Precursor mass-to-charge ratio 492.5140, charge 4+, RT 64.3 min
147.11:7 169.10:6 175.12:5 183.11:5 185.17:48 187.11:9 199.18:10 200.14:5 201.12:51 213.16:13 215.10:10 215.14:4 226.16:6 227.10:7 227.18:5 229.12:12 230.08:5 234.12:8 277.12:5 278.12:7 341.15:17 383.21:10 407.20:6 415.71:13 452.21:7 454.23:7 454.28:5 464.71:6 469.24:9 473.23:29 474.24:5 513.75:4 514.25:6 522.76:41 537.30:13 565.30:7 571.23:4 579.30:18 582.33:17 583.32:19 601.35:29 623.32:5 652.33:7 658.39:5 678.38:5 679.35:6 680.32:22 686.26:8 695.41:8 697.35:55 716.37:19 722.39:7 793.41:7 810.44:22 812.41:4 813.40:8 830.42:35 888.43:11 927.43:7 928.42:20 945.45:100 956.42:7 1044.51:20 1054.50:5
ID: DLKPENILVDNDFH[+57.0215]IK, probability 65%; alternatively DLKPENILVDNDFHIK[+57.0215], probability 10%
The fragments leave the site open.
Annotation (first sequence): y1 = 147.11; int. LV-28 = 185.17; int. VD-28 = 187.11; int. IL-28 = 199.18; a2 = 201.12; int. LV = 213.16; int. VD = 215.10; int. KP = 226.16; int. PE = 227.10; int. IL = 227.18; b2 = 229.12; int. DN = 230.08; int. PEN = 341.15; y6-17^2+ = 407.20; y6^2+ = 415.71; int. PENI = 454.23; y7-17^2+ = 464.71; int. KPEN = 469.24; y7^2+ = 473.23; y8-18^2+ = 513.75; y8-17^2+ = 514.25; y8^2+ = 522.76; b5-18 = 565.30; int. NDFH[+57.0215] = 571.23; y9^2+ = 579.30; y4 = 601.35; b6-18 = 679.35; b6-17 = 680.32; b6 = 697.35; y5 = 716.37; b7-17 = 793.41; b7 = 810.44; y6-18 = 812.41; y6-17 = 813.40; y6 = 830.42; y7-18 = 927.43; y7-17 = 928.42; y7 = 945.45; y8 = 1044.51

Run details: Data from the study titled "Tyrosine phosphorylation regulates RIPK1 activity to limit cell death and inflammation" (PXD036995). The sample was prepared from Homo sapiens. The study asks how tyrosine phosphorylation of RIPK1 regulates TNF-induced cell death and inflammation. For the proteomics part, Flag-tagged human RIPK1 was overexpressed in HEK293T cells and immunoprecipitated to identify associated proteins, including candidate kinases, by LC-MS/MS of excised gel bands. Sample details: strain: HEK293T; material: cells; genotype: overexpression of Flag-tagged human RIPK1; treatment: anti-Flag pull-down of Flag-RIPK1; extract: anti-Flag immunoprecipitate, in-gel tryptic digest. The enzyme used for digestion was trypsin. The instrument was Orbitrap Fusion, and the fragmentation method was HCD.